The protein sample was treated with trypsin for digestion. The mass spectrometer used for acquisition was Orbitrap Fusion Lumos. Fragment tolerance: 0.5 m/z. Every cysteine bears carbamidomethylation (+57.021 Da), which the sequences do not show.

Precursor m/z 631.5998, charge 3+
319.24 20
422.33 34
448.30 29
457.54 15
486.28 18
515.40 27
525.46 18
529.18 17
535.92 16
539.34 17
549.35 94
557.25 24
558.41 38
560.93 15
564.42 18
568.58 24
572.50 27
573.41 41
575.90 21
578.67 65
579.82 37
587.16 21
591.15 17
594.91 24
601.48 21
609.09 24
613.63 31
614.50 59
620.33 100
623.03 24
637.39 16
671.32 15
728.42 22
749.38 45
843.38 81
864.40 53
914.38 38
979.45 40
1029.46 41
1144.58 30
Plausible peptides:
1. AEREAGGGDADDEATEGSR, 99%
Monoisotopic mass: 1891.7780 Da
Precursor mass error: -0.2 ppm
Marked peaks:
319.24 20 y3
422.33 34 b9++
448.30 29 y4
457.54 15 b10++
486.28 18 b4
515.40 27 b11++
525.46 18 none
529.18 17 none
535.92 16 none
539.34 17 b5-H2O
549.35 94 y5
557.25 24 b5
558.41 38 none
560.93 15 none
564.42 18 none
568.58 24 none
572.50 27 none
573.41 41 none
575.90 21 none
578.67 65 none
579.82 37 none
587.16 21 none
591.15 17 none
594.91 24 none
601.48 21 none
609.09 24 none
613.63 31 none
614.50 59 none
620.33 100 y6
623.03 24 none
637.39 16 b13++
671.32 15 b7
728.42 22 b8
749.38 45 y7
843.38 81 b9
864.40 53 y8
914.38 38 b10
979.45 40 y9
1029.46 41 b11
1144.58 30 b12